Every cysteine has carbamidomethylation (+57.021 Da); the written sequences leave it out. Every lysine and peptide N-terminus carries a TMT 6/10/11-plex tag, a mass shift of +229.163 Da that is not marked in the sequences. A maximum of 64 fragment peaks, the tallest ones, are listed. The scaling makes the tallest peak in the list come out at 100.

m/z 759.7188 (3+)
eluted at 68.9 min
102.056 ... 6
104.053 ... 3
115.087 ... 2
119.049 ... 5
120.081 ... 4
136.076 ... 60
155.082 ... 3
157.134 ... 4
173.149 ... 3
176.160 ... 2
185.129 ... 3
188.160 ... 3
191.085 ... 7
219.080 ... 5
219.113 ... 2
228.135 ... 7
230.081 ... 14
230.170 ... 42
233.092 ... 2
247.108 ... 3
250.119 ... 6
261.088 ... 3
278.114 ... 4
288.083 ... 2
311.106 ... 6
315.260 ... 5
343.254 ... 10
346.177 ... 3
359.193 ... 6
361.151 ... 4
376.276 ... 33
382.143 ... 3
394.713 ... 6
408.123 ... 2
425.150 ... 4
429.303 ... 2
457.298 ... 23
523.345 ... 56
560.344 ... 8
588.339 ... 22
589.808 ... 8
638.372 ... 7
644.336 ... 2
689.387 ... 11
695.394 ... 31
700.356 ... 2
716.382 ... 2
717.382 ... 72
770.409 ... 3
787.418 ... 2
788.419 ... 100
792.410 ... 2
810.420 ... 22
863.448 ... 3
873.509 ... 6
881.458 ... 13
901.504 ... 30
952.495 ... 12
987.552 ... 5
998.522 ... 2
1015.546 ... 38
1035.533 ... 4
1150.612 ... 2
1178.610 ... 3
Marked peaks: 102.06 = imm E, 104.05 = imm M, 120.08 = imm F, 136.08 = imm Y, 157.13 = AI-CO internal, 185.13 = AI internal, 191.09 = M[Oxidation]A-CO internal, 219.08 = M[Oxidation]A internal, 228.14 = IN internal, 230.17 = cleaved tag, 250.12 = NY-CO internal, 261.09 = ME internal, 278.11 = NY internal, 288.08 = DGD internal, 311.11 = YM[Oxidation] internal, 315.26 = a1, 343.25 = b1, 376.28 = y1, 382.14 = YM[Oxidation]A internal, 425.15 = NYM[Oxidation] internal, 429.30 = a2, 457.30 = b2, 523.35 = y2, 560.34 = a3, 588.34 = b3, 638.37 = y3, 689.39 = a4, 695.39 = y4, 700.36 = b4-NH3, 717.38 = b4, 770.41 = b5-H2O, 788.42 = b5, 792.41 = y5-H2O, 810.42 = y5, 863.45 = y6-H2O, 873.51 = a6, 881.46 = y6, 901.50 = b6, 952.50 = y7, 987.55 = a7, 998.52 = b7-NH3, 1015.55 = b7, 1035.53 = y8-CH4SO, 1150.61 = a8, 1178.61 = b8
First choice: LNMEAINYM[Oxidation]AADGDFK [secure]
Modifications: oxidation on M9; Formula: C94[13C]8H159N21[15N]2O31S2; Theoretical neutral mass: 2276.1223 Da; Precursor error: +5.4 ppm; Share of listed intensity explained: 91%; Bonds covered: 15 of 15; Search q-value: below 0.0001

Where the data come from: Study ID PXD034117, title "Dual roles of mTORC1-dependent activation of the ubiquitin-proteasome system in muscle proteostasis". organism=Mus musculus. The sample: material: skeletal muscle. Protein digestion was performed with trypsin. The peptides were measured on Q Exactive HF.